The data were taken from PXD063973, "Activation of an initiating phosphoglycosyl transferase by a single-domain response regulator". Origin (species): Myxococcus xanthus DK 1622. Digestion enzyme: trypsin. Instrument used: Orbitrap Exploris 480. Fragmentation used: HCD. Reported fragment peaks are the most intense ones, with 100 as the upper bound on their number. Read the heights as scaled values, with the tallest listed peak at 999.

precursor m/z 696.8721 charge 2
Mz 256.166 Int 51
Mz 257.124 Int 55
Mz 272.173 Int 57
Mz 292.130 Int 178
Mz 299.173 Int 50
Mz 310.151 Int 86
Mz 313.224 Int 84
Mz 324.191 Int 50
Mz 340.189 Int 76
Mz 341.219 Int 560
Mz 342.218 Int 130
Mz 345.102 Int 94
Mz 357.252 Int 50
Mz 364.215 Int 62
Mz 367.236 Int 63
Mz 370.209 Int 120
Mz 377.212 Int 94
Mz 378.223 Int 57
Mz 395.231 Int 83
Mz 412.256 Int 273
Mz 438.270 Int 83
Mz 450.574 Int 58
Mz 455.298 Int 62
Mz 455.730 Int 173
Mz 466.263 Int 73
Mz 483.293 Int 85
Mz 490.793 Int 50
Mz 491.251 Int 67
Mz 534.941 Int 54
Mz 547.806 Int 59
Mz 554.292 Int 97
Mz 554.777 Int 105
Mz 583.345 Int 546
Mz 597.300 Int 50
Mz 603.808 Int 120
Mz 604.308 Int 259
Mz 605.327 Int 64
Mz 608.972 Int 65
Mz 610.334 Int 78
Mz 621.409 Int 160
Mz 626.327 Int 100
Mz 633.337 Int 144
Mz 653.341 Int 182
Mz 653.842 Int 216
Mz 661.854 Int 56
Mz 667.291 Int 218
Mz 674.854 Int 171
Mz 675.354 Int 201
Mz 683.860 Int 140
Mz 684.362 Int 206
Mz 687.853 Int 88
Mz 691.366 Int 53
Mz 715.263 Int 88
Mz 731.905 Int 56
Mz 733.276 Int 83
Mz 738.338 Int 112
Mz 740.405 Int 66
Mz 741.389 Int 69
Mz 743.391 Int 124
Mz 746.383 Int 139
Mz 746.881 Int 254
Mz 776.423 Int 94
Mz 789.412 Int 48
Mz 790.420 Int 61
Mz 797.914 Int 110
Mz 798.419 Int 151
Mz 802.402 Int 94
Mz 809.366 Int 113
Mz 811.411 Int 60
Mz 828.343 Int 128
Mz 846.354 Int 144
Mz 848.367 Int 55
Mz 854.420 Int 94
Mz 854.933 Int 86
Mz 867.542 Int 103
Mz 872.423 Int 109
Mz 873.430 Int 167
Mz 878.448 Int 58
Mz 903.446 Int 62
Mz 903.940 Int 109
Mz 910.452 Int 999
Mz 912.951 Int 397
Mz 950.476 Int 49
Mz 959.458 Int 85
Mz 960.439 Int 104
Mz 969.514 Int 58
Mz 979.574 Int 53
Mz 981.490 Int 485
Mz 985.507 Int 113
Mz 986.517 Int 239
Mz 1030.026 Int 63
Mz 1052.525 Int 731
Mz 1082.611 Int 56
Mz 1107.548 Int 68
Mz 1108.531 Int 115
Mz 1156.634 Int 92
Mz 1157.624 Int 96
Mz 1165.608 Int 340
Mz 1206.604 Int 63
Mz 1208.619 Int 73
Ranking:
1. NLLAAPDDPELPK | 99%
Elemental formula: C62H101N15O21
Calculated mass: 1391.7296 Da
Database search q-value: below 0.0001
Protein match: Transcription termination factor Rho (rho, Q1D9H4)
Location: 227-239
Residues the ladder does not order: N1-L2, P6-D8, P9-E10, L11-K13
Identified fragments: 256.166 internal LAA | 313.224 a3 | 324.191 b3-17 | 340.189 internal PEL | 341.219 b3 | 357.252 y3 | 395.231 b4-17 | 412.256 b4 | 455.298 a5 | 455.730 y8^2+ | 466.263 b5-17 | 483.293 b5 | 491.251 y9^2+ | 583.345 y5 | 667.291 internal PDDPEL | 910.452 y8 | 981.490 y9 | 1052.525 y10 | 1165.608 y11